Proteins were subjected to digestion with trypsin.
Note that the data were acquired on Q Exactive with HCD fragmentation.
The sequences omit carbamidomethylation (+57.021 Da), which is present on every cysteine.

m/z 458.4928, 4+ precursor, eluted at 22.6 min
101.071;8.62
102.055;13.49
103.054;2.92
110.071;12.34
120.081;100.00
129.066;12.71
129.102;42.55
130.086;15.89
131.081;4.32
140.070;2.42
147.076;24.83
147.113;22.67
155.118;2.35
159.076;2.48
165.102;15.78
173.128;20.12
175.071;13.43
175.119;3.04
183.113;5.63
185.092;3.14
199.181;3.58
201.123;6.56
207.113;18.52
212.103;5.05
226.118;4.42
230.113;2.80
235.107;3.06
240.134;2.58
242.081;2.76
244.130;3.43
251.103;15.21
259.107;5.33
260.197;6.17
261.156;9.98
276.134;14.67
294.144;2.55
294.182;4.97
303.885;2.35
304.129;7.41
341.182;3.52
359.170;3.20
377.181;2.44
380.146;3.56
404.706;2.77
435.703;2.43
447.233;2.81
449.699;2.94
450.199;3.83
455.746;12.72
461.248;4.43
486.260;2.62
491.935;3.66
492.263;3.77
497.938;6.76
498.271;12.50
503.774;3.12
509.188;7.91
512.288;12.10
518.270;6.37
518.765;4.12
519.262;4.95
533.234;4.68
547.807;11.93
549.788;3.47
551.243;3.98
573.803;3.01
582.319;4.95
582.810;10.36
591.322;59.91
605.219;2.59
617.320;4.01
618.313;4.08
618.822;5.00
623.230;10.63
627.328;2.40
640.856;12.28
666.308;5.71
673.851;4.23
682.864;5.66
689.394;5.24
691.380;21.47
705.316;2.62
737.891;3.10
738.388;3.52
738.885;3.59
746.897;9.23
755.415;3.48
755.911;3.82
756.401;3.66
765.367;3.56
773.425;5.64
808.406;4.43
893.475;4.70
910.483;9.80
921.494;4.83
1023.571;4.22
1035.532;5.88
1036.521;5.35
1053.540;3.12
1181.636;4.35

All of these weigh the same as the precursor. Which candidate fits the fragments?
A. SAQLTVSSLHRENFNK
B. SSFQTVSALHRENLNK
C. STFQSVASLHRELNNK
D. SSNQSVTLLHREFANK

Selected: B, SSFQTVSALHRENLNK.

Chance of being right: 99%
Matched peaks:
mz,ion
101.071,imm Q
102.055,imm E
110.071,imm H
120.081,imm F
129.102,y1-H2O+
130.086,y1-NH3+
131.081,y2++
147.076,a2+
147.113,y1+
159.076,int SA
173.128,int TV-CO
175.071,b2+
183.113,int TV-H2O
201.123,int TV
207.113,int SF-CO
212.103,int QT-H2O
230.113,int QT
235.107,int SF
244.130,y2-NH3+
261.156,y2+
276.134,int FQ
294.144,a3+
304.129,b3-H2O+
359.170,int FQT-H2O
377.181,int FQT
447.233,y7-NH3++
450.199,b4+
455.746,y7++
503.774,y8-NH3++
512.288,y8++
533.234,b5-H2O+
547.807,y9++
551.243,b5+
582.319,y10-H2O++
582.810,y10-NH3++
591.322,y10++
617.320,y5+
640.856,y11++
682.864,y12-NH3++
691.380,y12++
746.897,y13-NH3++
755.415,y13++
755.911,y13++ isotope
756.401,y6-NH3+
773.425,y6+
910.483,y7+
1023.571,y8+
1181.636,y10+